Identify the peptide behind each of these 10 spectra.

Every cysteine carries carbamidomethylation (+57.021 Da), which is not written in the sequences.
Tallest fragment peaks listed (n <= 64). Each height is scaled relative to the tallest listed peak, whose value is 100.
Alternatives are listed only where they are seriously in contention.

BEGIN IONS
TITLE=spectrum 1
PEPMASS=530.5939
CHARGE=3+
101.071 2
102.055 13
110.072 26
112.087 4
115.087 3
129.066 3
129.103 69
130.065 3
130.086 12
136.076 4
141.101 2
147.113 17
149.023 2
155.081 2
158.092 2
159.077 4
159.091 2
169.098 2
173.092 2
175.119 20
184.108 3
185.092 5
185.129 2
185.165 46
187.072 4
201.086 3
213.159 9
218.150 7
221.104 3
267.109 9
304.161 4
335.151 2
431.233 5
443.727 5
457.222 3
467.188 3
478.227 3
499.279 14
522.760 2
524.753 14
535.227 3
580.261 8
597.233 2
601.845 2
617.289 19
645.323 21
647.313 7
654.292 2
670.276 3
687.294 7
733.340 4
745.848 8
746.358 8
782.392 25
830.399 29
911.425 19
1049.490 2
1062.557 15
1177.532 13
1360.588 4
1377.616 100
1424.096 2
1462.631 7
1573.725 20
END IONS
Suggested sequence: VIAEEHEHDVQQR 0.99
Intensity explained: 54%; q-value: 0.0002; Residues the ladder does not order: A3-E4, D9-V10
Peaks accounted for: {"101.071": "Q immonium", "102.055": "E immonium", "110.072": "H immonium", "112.087": "R-NH3 immonium", "158.092": "y1-NH3", "173.092": "internal AE-CO", "175.119": "y1", "185.129": "internal IA", "185.165": "a2", "201.086": "internal AE", "213.159": "b2", "267.109": "internal EH", "431.233": "y3", "467.188": "internal AEEH", "524.753": "y8 2+", "580.261": "b10 2+", "645.323": "y5", "745.848": "y12 2+", "782.392": "y6", "911.425": "y7", "1177.532": "y9", "1360.588": "y11-NH3", "1377.616": "y11"}

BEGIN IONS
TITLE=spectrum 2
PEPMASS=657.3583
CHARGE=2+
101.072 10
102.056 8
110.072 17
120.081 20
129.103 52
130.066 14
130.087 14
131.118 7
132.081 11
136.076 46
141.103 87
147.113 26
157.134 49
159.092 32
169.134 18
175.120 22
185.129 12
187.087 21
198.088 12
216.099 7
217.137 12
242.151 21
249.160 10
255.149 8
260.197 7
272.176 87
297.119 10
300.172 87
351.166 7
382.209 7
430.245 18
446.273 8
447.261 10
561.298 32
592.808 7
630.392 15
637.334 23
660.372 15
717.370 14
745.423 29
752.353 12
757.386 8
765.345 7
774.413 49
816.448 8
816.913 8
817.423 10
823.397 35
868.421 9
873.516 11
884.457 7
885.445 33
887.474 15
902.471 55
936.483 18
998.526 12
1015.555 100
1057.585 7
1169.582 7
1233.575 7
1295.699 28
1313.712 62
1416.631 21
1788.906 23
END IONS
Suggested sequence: (pyro)-QLSEKDAILASR 0.90
Intensity explained: 14%; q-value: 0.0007; Residues the ladder does not order: Q1-E4, A7-I8, L9-S11
Peaks accounted for: {"101.072": "Q immonium", "102.056": "E immonium", "175.120": "y1", "446.273": "y4", "561.298": "b11-H2O 2+", "630.392": "y6", "745.423": "y7", "873.516": "y8", "1313.712": "parent"}

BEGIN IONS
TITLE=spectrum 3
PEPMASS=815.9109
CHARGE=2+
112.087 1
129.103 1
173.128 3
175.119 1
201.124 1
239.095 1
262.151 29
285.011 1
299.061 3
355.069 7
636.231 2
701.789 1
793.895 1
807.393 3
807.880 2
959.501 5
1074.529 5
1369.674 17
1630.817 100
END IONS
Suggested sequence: TVGAIDDVNRVNDSR 0.90
Intensity explained: 89%; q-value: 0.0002; Residues the ladder does not order: T1-V2, G3-D6, V8-D13
Peaks accounted for: {"112.087": "R-NH3 immonium", "173.128": "a2", "175.119": "y1", "201.124": "b2", "262.151": "y2", "807.393": "parent-NH3 2+", "959.501": "y8", "1074.529": "y9", "1369.674": "b13", "1630.817": "parent"}

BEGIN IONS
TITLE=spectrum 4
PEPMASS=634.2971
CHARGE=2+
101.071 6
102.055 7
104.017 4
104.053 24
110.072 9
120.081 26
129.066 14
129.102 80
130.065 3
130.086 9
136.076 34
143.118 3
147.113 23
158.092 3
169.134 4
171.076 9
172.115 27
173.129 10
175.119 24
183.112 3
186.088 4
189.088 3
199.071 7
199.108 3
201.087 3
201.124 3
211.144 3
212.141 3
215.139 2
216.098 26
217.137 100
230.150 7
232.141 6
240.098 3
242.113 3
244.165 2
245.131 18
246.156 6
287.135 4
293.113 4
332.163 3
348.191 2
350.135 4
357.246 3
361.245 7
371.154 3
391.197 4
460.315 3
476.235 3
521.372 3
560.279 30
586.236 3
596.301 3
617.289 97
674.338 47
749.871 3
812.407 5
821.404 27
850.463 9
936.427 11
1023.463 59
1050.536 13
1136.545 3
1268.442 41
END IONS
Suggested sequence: MLSDFPTEAEK 0.99
Intensity explained: 48%; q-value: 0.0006; Residues the ladder does not order: P6-T7, E8-E10
Peaks accounted for: {"102.055": "E immonium", "104.053": "M immonium", "120.081": "F immonium", "129.102": "y1-H2O", "130.086": "y1-NH3", "147.113": "y1", "217.137": "a2", "245.131": "b2", "332.163": "b3", "350.135": "internal SDF", "476.235": "y4", "674.338": "y6", "821.404": "y7", "936.427": "y8", "1023.463": "y9", "1136.545": "y10"}

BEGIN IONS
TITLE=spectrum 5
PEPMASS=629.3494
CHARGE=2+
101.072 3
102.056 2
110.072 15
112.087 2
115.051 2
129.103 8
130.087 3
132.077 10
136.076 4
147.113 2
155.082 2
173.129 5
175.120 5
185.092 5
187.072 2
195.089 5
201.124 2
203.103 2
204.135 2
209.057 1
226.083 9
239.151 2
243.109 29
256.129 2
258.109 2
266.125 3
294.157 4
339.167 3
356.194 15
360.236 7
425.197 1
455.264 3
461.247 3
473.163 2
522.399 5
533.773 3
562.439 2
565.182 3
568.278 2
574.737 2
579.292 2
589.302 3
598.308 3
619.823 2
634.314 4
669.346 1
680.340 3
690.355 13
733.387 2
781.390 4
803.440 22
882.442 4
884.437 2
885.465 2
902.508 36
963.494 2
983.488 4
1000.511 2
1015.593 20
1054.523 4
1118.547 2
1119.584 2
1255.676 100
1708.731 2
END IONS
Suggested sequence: NQIVITNDKGR 0.99
Intensity explained: 40%; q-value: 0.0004; Residues the ladder does not order: N1-Q2, N7-D8, K9-G10
Peaks accounted for: {"101.072": "Q immonium", "112.087": "R-NH3 immonium", "175.120": "y1", "226.083": "b2-NH3", "243.109": "b2", "339.167": "b3-NH3", "356.194": "b3", "360.236": "y3", "455.264": "b4", "589.302": "y5", "690.355": "y6", "803.440": "y7", "902.508": "y8", "1015.593": "y9"}

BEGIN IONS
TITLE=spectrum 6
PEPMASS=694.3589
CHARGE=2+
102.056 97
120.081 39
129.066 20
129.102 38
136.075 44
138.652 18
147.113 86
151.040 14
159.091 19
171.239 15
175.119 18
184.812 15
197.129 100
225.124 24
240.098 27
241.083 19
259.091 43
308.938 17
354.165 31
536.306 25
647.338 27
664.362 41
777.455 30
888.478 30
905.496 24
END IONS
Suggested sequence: (pyro)-QIEEQLQEFLK 0.99
Intensity explained: 76%; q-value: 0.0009; Residues the ladder does not order: Q1-I2, E8-L10
Peaks accounted for: {"102.056": "E immonium", "120.081": "F immonium", "129.102": "y1-H2O", "147.113": "y1", "197.129": "a2", "225.124": "b2", "241.083": "internal EE-H2O", "259.091": "internal EE", "354.165": "b3", "536.306": "y4", "647.338": "y5-NH3", "664.362": "y5", "777.455": "y6", "888.478": "y7-NH3", "905.496": "y7"}

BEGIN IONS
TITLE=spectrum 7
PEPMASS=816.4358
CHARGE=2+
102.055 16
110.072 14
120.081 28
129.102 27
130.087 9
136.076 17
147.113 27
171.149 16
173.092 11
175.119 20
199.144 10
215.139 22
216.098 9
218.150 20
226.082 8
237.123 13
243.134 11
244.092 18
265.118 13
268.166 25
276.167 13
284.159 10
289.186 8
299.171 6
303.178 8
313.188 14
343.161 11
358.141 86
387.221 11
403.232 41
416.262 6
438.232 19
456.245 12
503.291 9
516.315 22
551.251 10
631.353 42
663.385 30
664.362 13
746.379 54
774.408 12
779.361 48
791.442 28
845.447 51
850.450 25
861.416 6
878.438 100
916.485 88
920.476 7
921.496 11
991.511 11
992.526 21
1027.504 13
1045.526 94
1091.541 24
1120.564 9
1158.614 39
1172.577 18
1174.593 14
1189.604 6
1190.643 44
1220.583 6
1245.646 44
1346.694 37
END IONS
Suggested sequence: ATITSLEAVDQSLQR 0.99
Intensity explained: 38%; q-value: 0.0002; Residues the ladder does not order: A1-T2
Peaks accounted for: {"102.055": "E immonium", "173.092": "b2", "175.119": "y1", "268.166": "b3-H2O", "303.178": "y2", "343.161": "internal VDQ", "387.221": "b4", "416.262": "y3", "456.245": "b5-H2O", "503.291": "y4", "631.353": "y5", "746.379": "y6", "845.447": "y7", "916.485": "y8", "1045.526": "y9", "1158.614": "y10", "1245.646": "y11", "1346.694": "y12"}

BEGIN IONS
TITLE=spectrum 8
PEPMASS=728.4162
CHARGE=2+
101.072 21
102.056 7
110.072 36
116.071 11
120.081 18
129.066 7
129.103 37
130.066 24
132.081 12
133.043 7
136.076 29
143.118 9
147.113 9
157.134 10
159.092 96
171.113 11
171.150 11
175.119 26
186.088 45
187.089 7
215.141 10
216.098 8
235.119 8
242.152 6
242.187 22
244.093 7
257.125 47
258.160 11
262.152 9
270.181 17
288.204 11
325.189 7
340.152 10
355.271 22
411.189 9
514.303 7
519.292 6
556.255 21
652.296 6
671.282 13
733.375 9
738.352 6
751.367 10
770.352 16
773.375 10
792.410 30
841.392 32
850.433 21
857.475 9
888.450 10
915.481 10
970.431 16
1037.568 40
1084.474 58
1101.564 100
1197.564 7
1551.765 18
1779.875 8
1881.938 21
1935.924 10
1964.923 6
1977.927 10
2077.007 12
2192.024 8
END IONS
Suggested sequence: LKIPM(ox)ETLPEIR 0.98
Intensity explained: 21%; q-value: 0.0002; Residues the ladder does not order: L1-K2, P4-M5, E6-L8, P9-E10
Peaks accounted for: {"102.056": "E immonium", "175.119": "y1", "242.187": "b2", "288.204": "y2", "355.271": "b3", "514.303": "y4", "857.475": "y7", "1037.568": "y9-CH4SO", "1101.564": "y9"}

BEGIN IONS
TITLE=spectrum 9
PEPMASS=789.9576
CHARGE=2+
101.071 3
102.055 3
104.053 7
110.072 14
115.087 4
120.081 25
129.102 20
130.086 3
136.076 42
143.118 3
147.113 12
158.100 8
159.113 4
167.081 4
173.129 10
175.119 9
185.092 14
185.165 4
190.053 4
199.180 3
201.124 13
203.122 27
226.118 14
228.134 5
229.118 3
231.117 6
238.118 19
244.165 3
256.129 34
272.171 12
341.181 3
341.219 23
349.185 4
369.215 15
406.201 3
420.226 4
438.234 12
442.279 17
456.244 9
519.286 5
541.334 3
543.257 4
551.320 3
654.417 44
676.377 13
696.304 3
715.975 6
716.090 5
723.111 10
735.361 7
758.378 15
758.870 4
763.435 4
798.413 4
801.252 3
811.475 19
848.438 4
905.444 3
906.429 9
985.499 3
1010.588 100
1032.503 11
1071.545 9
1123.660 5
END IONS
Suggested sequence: SLPSALPTGTPPLVTK 0.90
Intensity explained: 42%; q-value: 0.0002; Residues the ladder does not order: S1-L2, P3-A5, P7-T10, P11-T15
Peaks accounted for: {"129.102": "y1-H2O", "130.086": "y1-NH3", "147.113": "y1", "173.129": "a2", "201.124": "b2", "238.118": "internal PSA-H2O", "256.129": "internal PSA", "369.215": "internal LPSA", "438.234": "b5-H2O", "456.244": "b5", "551.320": "b6-H2O", "654.417": "y6", "1010.588": "y10", "1123.660": "y11"}

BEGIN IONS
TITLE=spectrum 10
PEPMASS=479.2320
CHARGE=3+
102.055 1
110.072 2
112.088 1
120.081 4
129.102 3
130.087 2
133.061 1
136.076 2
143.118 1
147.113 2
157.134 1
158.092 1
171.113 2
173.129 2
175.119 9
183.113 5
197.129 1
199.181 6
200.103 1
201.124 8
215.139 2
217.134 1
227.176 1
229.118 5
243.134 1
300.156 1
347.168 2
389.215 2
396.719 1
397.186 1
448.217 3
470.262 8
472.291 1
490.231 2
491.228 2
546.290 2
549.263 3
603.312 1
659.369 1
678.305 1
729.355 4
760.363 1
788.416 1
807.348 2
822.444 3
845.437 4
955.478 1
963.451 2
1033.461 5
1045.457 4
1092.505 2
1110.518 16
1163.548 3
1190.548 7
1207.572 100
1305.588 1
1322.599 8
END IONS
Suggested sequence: IDPFREETTGDR 0.99
Intensity explained: 67%; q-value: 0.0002; Residues the ladder does not order: G10-D11
Peaks accounted for: {"102.055": "E immonium", "112.088": "R-NH3 immonium", "120.081": "F immonium", "158.092": "y1-NH3", "175.119": "y1", "201.124": "a2", "229.118": "b2", "347.168": "y3", "448.217": "y4", "549.263": "y5", "678.305": "y6", "760.363": "internal PFREET", "807.348": "y7", "963.451": "y8", "1092.505": "y9-H2O", "1110.518": "y9", "1190.548": "y10-NH3", "1207.572": "y10", "1322.599": "y11"}

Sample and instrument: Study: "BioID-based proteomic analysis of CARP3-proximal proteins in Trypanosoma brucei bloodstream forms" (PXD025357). Sample origin: Trypanosoma brucei. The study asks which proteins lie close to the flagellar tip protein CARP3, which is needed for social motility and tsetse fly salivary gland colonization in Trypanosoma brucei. The protein sample was treated with trypsin for digestion. Tandem mass spectra were obtained on Q Exactive. Fragments with a clear isotope pattern were recalculated as singly charged ions.